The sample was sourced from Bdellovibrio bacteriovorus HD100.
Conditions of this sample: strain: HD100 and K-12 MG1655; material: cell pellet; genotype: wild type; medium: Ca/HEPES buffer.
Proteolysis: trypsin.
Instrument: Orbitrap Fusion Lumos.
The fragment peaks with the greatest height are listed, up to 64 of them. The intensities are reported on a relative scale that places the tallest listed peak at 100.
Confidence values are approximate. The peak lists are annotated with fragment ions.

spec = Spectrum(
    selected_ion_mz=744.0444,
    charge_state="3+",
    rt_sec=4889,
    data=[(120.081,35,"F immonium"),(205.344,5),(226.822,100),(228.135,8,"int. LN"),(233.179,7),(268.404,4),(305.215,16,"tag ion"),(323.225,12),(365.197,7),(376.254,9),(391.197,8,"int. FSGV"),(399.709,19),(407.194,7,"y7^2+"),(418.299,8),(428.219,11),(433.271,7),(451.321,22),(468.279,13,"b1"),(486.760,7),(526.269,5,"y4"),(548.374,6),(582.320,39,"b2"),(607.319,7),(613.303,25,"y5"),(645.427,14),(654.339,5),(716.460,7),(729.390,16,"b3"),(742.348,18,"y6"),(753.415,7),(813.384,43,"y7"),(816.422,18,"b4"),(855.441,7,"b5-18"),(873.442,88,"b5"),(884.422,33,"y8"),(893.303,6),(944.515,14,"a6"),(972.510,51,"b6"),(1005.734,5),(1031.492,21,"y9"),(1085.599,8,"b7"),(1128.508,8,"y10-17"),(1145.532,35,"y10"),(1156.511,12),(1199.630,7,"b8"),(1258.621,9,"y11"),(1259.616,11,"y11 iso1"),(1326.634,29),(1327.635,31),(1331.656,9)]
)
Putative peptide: [TMTpro]-YNFSGVLNFAAESHVDR
Chance of being right: 0.99
Chemical formula: C94[13C]7H149N25[15N]2O30
Mass error: -1.1 ppm
Share of listed intensity explained: 60%
Bond coverage: 13 of 16
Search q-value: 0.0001
Source protein: dTDP-glucose 4,6-dehydratase (rmlB, Q6MLY4)
Location: 79-95
Stretches of unproven order: H14-R17